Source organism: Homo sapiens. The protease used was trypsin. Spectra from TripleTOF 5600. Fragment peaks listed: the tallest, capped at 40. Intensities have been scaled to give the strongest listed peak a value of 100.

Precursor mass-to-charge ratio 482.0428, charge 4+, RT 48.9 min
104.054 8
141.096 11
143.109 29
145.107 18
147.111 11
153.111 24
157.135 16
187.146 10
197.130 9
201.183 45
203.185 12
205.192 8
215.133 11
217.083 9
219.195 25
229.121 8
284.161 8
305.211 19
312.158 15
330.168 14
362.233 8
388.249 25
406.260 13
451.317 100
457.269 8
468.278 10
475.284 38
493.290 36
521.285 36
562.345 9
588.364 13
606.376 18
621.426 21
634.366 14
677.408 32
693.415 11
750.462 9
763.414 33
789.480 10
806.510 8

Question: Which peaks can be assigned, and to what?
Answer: y1 (451.317), y3 (693.415), y4 (806.510), b1 (406.260), b2 (493.290), b3 (606.376), b4 (677.408), y2-NH3 (562.345), y4-NH3 (789.480), b2-H2O (475.284), b3-H2O (588.364), whole tag (305.211)

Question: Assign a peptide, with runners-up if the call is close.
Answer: (+304.21)-TSIAIDTIINQK(+304.21) (0.99)

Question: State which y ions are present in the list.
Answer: y1, y3 and y4.